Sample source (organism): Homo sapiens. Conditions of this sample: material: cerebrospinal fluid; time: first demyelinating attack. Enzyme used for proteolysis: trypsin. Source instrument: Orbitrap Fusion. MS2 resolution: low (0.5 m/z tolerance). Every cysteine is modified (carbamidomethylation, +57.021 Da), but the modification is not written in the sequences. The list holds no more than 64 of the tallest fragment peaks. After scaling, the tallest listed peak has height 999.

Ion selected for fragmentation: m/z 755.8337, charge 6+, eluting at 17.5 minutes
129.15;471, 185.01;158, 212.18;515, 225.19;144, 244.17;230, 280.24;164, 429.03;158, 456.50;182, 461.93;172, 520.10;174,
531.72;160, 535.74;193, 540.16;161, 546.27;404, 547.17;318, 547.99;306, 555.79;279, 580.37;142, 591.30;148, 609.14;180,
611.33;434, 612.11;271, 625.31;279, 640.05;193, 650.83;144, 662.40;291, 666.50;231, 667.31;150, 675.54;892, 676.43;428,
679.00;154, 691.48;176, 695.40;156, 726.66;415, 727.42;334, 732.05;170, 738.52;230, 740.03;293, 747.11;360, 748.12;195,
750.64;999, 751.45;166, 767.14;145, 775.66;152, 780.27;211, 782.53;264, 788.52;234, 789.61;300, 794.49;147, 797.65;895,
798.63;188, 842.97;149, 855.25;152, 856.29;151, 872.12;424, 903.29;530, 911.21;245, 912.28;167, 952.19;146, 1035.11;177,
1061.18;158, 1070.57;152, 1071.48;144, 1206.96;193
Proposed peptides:
1. HSQGLRDQGNQEQDPNISNGEEEEEKEPGEVGTHNDNQER	90%
Modified residues: none | Formula: C179H277N61O78 | Theoretical neutral mass: 4528.9584 Da | Error: +0.0 ppm | Bond coverage: 11 of 39 | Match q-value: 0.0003 | From protein: SPARC-like protein 1 (SPARCL1, Q14515) | Residues: 181-220 | Species: Homo sapiens | Measured neutral mass: 4528.959 Da
Matched peaks: y4 at 546.27, y9 at 1070.57, y9^2+ at 535.74, y22^3+ at 842.97, y23^3+ at 872.12, b2 at 225.19, b7 at 794.49, b8^2+ at 461.93, b11^2+ at 611.33, b13^2+ at 740.03, b14^2+ at 797.65, b16^2+ at 903.29, b6-17 at 662.40, b23^3+ or y15^2+ at 855.25, y21^2+ or b33^3+ at 1206.96